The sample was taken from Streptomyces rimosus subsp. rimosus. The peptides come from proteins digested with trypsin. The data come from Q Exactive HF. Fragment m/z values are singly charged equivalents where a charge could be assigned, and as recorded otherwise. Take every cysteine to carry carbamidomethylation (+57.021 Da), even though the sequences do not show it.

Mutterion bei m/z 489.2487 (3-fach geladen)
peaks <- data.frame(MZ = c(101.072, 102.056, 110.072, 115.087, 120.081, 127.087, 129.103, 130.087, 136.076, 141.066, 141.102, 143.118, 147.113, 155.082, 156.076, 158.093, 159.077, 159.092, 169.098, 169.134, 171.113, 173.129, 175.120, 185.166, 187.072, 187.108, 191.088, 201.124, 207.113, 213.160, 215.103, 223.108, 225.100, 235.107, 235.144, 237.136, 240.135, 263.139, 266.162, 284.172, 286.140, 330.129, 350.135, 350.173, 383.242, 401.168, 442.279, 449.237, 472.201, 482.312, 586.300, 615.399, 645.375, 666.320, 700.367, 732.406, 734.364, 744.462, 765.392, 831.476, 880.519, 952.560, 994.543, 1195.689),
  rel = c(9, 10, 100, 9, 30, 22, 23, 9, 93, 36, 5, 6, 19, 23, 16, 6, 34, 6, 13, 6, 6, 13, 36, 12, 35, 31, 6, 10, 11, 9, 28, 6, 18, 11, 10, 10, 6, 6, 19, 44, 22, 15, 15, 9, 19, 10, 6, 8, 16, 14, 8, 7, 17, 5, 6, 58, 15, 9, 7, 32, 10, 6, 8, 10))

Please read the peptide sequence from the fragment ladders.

The 3+ precursor at m/z 489.2487 corresponds to a neutral mass of 1464.724 Da.

We read the y series from the C-terminus, starting from water plus a proton (19.018):
y1 147.113: +128.095 = K
y2 284.172: +137.059 = H
y3 383.242: +99.070 = V
y4 482.312: +99.070 = V
y5 645.375: +163.063 = Y
y6 732.406: +87.031 = S
y7 831.476: +99.070 = V
y8 994.543: +163.067 = Y
What remains between the final y ion and the whole peptide (MH+)? 471.19 = a stretch of undetermined residues

The b series is read from the N-terminus and starts from a proton (1.007):
b? 187.072: +186.065 = a gap that fits W, or A + D, or E + G (order open)
b? 286.140: +99.068 = V
b? 401.168: +115.028 = D
b? 472.201: +71.033 = A

The steps fix [gap 186.065]VDAYVSYVVHK, where a mass stands for residues that they leave open.

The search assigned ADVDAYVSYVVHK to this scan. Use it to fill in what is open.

186.065 Da is AD, whose residues add up to 186.064.
Total: 1464.725 Da calculated, 1464.724 Da from the precursor.

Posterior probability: 99%
Marked peaks: 147.113 -> y1 | 284.172 -> y2 | 383.242 -> y3 | 482.312 -> y4 | 645.375 -> y5 | 732.406 -> y6 | 831.476 -> y7 | 994.543 -> y8 | 187.072 -> b2 | 286.140 -> b3 | 401.168 -> b4 | 472.201 -> b5 | 129.103 -> y1-18 | 130.087 -> y1-17 | 266.162 -> y2-18 | 159.077 -> a2 | 169.098 -> internal VS-18 | 187.108 -> internal VS | 207.113 -> internal AY-28 | 215.103 -> internal DV | 235.107 -> internal AY | 235.144 -> internal YV-28 | 237.136 -> internal VH | 263.139 -> internal YV | 330.129 -> internal DVD | 350.135 -> internal DAY | 350.173 -> internal YVS | 110.072 -> Imm-H | 136.076 -> Imm-Y